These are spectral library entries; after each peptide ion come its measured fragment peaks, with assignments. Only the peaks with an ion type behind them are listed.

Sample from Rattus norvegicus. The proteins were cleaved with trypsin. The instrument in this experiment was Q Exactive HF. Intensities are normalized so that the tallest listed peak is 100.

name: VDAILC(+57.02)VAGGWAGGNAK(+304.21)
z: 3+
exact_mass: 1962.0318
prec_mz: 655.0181
mz: [451.320,750.443,286.140,159.092,522.357,215.103,821.479,733.417,693.422,636.400,399.224,300.155,371.229,804.453,372.167,232.111,274.122,676.395,305.215,413.240,301.129,260.106,619.374,157.134,229.093,373.190,187.108,672.339,331.143,172.072,956.486,300.131,244.108,512.310,186.087,115.050,1121.605,185.128,367.212,771.407,1192.639,243.109,158.092]
rel: [100,73,64,63,57,44,32,25,24,20,18,16,14,13,13,12,12,12,11,10,9,9,9,9,9,8,8,8,8,7,7,7,6,6,6,6,6,5,5,5,5,4,4]
annotation: ["y1","y5","b3","imm W","y2","b2","y6","y5-NH3","y4","y3","b4","internal-DAI","a4","y6-NH3","internal-AGGW","internal-C(+57.02)V-CO","internal-LC(+57.02)","y4-NH3","whole tag","internal-DAIL","internal-GGW","internal-C(+57.02)V","y3-NH3","internal-AI-CO","internal-GGN","internal-LC(+57.02)V","a2","b6","internal-C(+57.02)VA","internal-GN","b10","internal-AGGN","internal-GW","b5","internal-NA","internal-GG","y9","internal-AI","y5-NH3 2+","b7","y10","internal-GNA","internal-NA-CO"]
Confidence in the match: confident

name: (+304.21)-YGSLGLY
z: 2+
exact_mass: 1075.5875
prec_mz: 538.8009
mz: [782.436,612.331,136.076,182.081,725.415,594.320,697.420,468.277,143.118,525.299,584.336,867.525,295.163,305.214,895.520,707.404,440.283,171.113,754.441,764.426]
rel: [100,60,29,28,24,19,12,11,11,11,8,6,5,5,5,4,4,3,3,3]
annotation: ["b5","b3","imm Y","y1","b4","b3-H2O","a4","b1","internal-LG-CO","b2","a3","a6","y2","whole tag","b6","b4-H2O","a1","internal-LG","a5","b5-H2O"]
Confidence in the match: confident